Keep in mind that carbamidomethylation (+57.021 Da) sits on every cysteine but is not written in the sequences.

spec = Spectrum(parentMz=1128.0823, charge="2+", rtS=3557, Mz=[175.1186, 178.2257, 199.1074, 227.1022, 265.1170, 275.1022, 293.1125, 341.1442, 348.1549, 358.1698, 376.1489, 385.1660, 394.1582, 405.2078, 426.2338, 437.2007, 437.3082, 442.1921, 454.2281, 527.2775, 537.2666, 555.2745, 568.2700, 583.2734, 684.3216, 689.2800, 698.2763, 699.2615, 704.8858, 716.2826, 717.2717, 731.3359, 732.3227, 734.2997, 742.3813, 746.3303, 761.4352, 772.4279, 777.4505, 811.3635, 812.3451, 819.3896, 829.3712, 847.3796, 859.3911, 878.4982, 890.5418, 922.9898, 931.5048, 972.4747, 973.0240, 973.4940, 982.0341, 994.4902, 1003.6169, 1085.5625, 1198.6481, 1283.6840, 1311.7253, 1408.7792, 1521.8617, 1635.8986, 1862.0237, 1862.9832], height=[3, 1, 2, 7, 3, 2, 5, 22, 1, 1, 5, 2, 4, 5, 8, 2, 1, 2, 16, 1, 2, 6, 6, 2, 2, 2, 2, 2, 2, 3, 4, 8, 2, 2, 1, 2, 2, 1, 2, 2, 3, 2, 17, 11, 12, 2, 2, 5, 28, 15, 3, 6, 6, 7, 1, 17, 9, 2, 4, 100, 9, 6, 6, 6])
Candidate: EYTPENLPLLLLQYYTER
Match probability: 0.99
Not ruled out: nothing close
PTMs: none
Chemical formula: C105H159N23O32
Measured neutral mass: 2254.150 Da
Peaks accounted for: y11 = 1408.78, y15^2+ = 931.50, internal PEN = 341.14, b7-18 = 829.37, y8 = 1085.56, internal PENL = 454.23, y7 = 972.47, y6 = 859.39, b7 = 847.38, y9 = 1198.65, y12 = 1521.86, y5 = 731.34, internal PE = 227.10, y4 = 568.27, y16^2+ = 982.03, y13 = 1635.90, y15-17^2+ = 922.99, y3 = 405.21, b2 = 293.11, b3-18 = 376.15, b6-17 = 717.27, y10 = 1311.73, b3 = 394.16, a2 = 265.12, y1 = 175.12, b6-18 = 716.28, y16-18^2+ = 973.02, b6 = 734.30, internal TPEN = 442.19, internal TP = 199.11, b2-18 = 275.10, a7 = 819.39, b11 = 1283.68, y12^2+ = 761.44, internal LPLL = 437.31

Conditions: Fragmented by HCD. Origin: chemical peptide synthesis.